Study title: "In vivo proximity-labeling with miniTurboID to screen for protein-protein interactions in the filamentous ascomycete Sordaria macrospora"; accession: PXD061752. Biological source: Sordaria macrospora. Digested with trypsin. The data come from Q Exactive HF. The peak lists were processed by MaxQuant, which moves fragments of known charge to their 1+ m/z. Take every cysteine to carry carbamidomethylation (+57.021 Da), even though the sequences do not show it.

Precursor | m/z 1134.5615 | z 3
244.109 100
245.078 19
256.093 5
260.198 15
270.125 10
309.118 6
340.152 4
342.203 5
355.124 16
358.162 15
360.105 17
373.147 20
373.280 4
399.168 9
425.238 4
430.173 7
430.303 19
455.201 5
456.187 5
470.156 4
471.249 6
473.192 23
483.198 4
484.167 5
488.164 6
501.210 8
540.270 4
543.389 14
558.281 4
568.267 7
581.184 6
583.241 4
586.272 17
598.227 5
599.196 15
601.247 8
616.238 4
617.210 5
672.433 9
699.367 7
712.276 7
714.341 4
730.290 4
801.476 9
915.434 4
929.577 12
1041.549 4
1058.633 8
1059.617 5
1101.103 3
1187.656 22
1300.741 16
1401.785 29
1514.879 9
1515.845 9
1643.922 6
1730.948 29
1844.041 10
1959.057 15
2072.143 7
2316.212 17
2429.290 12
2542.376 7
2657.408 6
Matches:
* GWEGADEDLIDELDLSELTLEEKEELGLLK (99%)
Chemical formula: C149H237N33O57; Theoretical neutral mass: 3400.6661 Da; Precursor error: -1.0 ppm; Share of listed intensity explained: 72%; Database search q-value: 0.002; Protein's organism: Sordaria macrospora
Interpreted peaks:
244.109 100 b2
245.078 19 int(DE)
256.093 5 n/a
260.198 15 y2
270.125 10 n/a
309.118 6 n/a
340.152 4 int(EDL-18)
342.203 5 int(DLI)
355.124 16 n/a
358.162 15 int(EDL)
360.105 17 int(DED)
373.147 20 b3
373.280 4 y3
399.168 9 n/a
425.238 4 n/a
430.173 7 b4
430.303 19 y4
455.201 5 n/a
456.187 5 n/a
470.156 4 n/a
471.249 6 int(EDLI)
473.192 23 int(DEDL)
483.198 4 b5-18
484.167 5 n/a
488.164 6 n/a
501.210 8 b5
540.270 4 n/a
543.389 14 y5
558.281 4 n/a
568.267 7 n/a
581.184 6 n/a
583.241 4 n/a
586.272 17 n/a
598.227 5 b6-18
599.196 15 n/a
601.247 8 n/a
616.238 4 b6
617.210 5 n/a
672.433 9 y6
699.367 7 n/a
712.276 7 n/a
714.341 4 n/a
730.290 4 n/a
801.476 9 y7
915.434 4 n/a
929.577 12 y8
1041.549 4 n/a
1058.633 8 n/a
1059.617 5 n/a
1101.103 3 y19^2
1187.656 22 y10
1300.741 16 y11
1401.785 29 y12
1514.879 9 y13
1515.845 9 n/a
1643.922 6 y14
1730.948 29 y15
1844.041 10 y16
1959.057 15 y17
2072.143 7 y18
2316.212 17 y20
2429.290 12 y21
2542.376 7 y22
2657.408 6 y23